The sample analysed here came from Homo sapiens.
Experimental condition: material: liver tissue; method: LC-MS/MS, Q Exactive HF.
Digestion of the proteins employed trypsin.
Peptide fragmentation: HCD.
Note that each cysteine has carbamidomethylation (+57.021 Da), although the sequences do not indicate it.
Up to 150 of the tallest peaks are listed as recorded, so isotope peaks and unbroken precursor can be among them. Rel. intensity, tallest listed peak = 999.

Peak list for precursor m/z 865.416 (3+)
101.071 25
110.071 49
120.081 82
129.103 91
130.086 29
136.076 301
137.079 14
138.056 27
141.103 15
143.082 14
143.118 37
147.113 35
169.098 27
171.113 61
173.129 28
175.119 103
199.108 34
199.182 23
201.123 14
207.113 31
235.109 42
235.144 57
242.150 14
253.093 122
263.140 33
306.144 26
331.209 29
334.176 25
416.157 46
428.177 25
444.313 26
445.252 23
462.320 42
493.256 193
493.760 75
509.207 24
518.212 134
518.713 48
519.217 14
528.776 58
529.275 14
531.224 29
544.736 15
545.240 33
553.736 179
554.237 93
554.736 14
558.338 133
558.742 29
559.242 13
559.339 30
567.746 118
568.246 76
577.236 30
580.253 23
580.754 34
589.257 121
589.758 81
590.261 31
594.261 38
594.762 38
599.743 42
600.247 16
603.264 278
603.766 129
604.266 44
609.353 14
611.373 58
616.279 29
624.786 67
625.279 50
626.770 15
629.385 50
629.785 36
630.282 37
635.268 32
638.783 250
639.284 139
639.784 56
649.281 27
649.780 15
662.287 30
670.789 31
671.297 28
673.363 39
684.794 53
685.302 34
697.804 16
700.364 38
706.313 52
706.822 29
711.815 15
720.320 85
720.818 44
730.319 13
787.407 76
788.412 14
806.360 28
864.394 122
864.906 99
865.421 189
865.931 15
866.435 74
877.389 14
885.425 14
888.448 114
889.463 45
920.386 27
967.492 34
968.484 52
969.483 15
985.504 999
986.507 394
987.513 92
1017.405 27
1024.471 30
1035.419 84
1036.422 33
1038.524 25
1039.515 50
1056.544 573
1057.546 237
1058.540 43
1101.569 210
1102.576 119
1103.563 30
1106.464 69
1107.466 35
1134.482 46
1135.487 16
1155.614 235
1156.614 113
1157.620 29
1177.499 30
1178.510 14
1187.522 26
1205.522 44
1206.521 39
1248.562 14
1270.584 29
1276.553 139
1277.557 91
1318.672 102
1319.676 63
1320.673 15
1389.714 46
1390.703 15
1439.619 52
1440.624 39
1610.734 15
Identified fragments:
- y9, 985.504
- y10, 1056.544
- y9 M+1, 986.507
- immonium Y, 136.076
- b11++, 603.264
- b12++, 638.783
- y10 M+1, 1057.546
- y11, 1155.614
- y9++, 493.256
- b12++ M+1, 639.284
- b12, 1276.553
- b9++, 518.212
- y5, 558.338
- b11++ M+1, 603.766
- b2, 253.093
- b10++, 567.746
- y8, 888.448
- y11 M+1, 1156.614
- y1, 175.119
- y12, 1318.672
- y9 M+2, 987.513
- b12 M+1, 1277.557
- b13++, 720.320
- b9, 1035.419
- immonium F, 120.081
- y7, 787.407
- b10++ M+1, 568.246
- y9++ M+1, 493.760
- y12 M+1, 1319.676
- VA internal, 171.113
- y10++, 528.776
- YV-CO internal, 235.144
- b12++ M+2, 639.784
- b13, 1439.619
- y19++, 968.484
- y10-NH3, 1039.515
- immonium H, 110.071
- b9++ M+1, 518.713
- b10, 1134.482
- y13, 1389.714
- b3, 416.157
- b11, 1205.522
- b11++ M+2, 604.266
- b13++ M+1, 720.818
- y10 M+2, 1058.540
- AY internal, 235.109
- b11 M+1, 1206.521
- b13 M+1, 1440.624
- y6, 673.363
- b11-H2O++, 594.261
- b11-H2O++ M+1, 594.762
- b12-H2O++ M+1, 630.282
- VA-CO internal, 143.118
- b12-H2O++, 629.785
- y9-H2O, 967.492
- PT internal, 199.108
- b9 M+1, 1036.422
- YV internal, 263.140
- AY-CO internal, 207.113
- y5 M+1, 559.339
- y3, 331.209
- b10-H2O++, 558.742
- y11 M+2, 1157.620
- b9-H2O, 1017.405
- AP internal, 169.098
- b8, 920.386
- AAY internal, 306.144
- b11-H2O, 1187.522
- PTND internal, 428.177
- y10-H2O, 1038.524
- AYV internal, 334.176
- b9-H2O++, 509.207
- y4, 445.252
- b10 M+1, 1135.487
- AP-CO internal, 141.103
- y12 M+2, 1320.673
- VAA internal, 242.150
- y10++ M+1, 529.275
- immonium Y M+1, 137.079
- AA internal, 143.082
- y7 M+1, 788.412
- a12, 1248.562
- b9++ M+2, 519.217
- b10-H2O++ M+1, 559.242
Putative peptide: DHYKDFGGDVAAYVAPTNDLNGVR
Match confidence: 0.99
PTMs: none; Theoretical neutral mass: 2593.2197 Da; Bond coverage: 18 of 23; Protein match: Clustered mitochondria protein homolog (CLUH, O75153); Protein's organism: Homo sapiens; Neutral mass: 2593.226 Da; Residues the ladder does not order: D1-H2, K4-D5, F6-G8, G22-V23